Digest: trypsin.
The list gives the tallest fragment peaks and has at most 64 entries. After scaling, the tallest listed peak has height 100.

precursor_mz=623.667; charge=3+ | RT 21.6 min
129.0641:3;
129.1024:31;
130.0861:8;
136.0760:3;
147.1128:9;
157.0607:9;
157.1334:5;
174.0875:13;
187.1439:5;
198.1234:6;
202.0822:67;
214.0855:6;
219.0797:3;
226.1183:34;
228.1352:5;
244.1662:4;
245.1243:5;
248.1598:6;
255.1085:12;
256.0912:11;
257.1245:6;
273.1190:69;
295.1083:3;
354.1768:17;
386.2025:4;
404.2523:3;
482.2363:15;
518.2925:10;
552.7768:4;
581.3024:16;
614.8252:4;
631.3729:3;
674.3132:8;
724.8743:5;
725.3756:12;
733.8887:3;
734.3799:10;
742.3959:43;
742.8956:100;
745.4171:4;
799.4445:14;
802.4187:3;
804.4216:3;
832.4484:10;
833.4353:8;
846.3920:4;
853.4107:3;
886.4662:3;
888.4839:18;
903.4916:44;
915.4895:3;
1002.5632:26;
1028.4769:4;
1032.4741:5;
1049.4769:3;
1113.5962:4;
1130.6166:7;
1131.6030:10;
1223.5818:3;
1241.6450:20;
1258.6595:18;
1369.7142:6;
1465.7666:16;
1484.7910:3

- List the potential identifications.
  NSAIPQQQVASNINKEK (firm)

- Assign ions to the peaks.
  147.1128 [y1], 404.2523 [y3], 518.2925 [y4], 631.3729 [y5], 745.4171 [y6], 832.4484 [y7], 903.4916 [y8], 1002.5632 [y9], 1130.6166 [y10], 1258.6595 [y11], 742.3959 [y13(2+)], 202.0822 [b2], 273.1190 [b3], 386.2025 [b4], 1465.7666 [b14], 129.1024 [y1-18], 130.0861 [y1-17], 886.4662 [y8-17], 1113.5962 [y10-17], 1241.6450 [y11-17], 1369.7142 [y12-17], 733.8887 [y13-17(2+)], 255.1085 [b3-18], 256.0912 [b3-17], 174.0875 [a2], 245.1243 [a3], 198.1234 [int. PQ-28], 226.1183 [int. PQ], 228.1352 [int. QV], 257.1245 [int. QQ], 354.1768 [int. PQQ], 482.2363 [int. PQQQ], 581.3024 [int. PQQQV]